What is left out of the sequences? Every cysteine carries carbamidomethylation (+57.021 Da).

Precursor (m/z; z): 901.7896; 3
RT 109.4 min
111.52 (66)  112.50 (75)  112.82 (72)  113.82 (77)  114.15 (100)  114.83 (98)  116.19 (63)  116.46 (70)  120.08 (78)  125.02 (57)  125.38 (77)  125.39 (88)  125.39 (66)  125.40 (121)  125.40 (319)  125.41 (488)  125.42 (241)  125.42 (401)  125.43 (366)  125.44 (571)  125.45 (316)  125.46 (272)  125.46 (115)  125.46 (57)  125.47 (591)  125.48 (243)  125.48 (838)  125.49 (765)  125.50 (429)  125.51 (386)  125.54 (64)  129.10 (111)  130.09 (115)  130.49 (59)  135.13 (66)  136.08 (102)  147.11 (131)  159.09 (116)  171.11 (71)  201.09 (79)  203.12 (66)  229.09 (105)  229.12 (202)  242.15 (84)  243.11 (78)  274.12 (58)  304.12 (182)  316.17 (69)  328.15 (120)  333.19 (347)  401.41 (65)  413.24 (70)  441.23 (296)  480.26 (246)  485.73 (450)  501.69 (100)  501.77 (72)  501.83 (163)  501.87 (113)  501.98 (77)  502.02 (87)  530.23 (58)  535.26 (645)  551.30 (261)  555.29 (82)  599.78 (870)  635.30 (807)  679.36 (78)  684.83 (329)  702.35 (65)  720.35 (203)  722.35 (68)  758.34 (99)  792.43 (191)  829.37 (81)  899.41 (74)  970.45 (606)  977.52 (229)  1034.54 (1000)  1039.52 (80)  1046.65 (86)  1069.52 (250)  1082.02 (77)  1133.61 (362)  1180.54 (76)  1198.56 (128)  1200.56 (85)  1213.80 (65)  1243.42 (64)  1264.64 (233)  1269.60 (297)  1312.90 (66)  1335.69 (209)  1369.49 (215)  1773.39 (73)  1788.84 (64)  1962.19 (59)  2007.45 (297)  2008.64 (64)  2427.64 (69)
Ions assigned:
y1	147.11
y2	333.19
y3	480.26
y4	551.30
y5	679.36
y6	792.43
y8	977.52
y9	1034.54
y10	1133.61
y11	1264.64
y12	1335.69
b3	328.15
b4	441.23
b8	899.41
b9	970.45
b10	1069.52
b11	1198.56
b12	1269.60
y1-H2O	129.10
y1-NH3	130.09
y2-NH3	316.17
b11-H2O	1180.54
a2	171.11
a4	413.24
int(AVA)	242.15
int(GGQ)	243.11
Imm-F	120.08
Imm-W	159.09
First choice: TPEIPMTEAVEAVAMVGGQLQAFWK
Confidence: 0.98
Could also be: nothing close
Modifications: none; Error: +0.8 ppm; Bonds covered: 18 of 24; Protein's organism: Homo sapiens; Observed mass: 2702.347 Da; Residues the ladder does not order: T1-E3, P5-E8, G18-Q19

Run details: The sample originates from Homo sapiens. The sample: material: Burkitt lymphoma cells; extract: whole proteome; method: Q Exactive LC-MS/MS. Cleavage enzyme: trypsin. The method of fragmentation was HCD.